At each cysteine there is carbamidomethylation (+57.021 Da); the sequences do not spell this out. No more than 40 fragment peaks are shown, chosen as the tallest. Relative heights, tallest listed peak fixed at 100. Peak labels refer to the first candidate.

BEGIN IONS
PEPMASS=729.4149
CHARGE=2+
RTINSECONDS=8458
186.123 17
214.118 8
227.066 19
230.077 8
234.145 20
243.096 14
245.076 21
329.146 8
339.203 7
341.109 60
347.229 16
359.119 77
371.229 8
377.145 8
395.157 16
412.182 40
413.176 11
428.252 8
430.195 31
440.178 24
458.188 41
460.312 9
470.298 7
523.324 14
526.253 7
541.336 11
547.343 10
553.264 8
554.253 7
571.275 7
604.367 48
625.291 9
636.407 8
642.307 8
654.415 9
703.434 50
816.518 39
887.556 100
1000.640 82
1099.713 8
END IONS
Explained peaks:
887.556,y9
1000.640,y10
359.119,b3
341.109,b3-H2O
703.434,y7
604.367,y6
458.188,b4
816.518,y8
430.195,a4
440.178,b4-H2O
245.076,b2
234.145,y2
227.066,b2-H2O
186.123,int. NV-CO
347.229,y3
547.343,y5
460.312,y4
214.118,int. NV
642.307,b6
553.264,b5-H2O
371.229,int. GSLL
230.077,int. DN
1099.713,y11
329.146,int. DNV
571.275,b5
ID: EDNVIAIVGSLLSK, 99%
Modifications: none
Theoretical neutral mass: 1456.8137 Da
Error: +1.1 ppm
Precursor neutral mass: 1456.815 Da

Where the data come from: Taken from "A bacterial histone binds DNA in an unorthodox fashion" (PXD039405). The sample: organism: Bdellovibrio bacteriovorus; material: cells; extract: whole cell extract; method: Q Exactive, HCD, 120 min gradient. Digestion enzyme: trypsin. Fragmentation mode: HCD.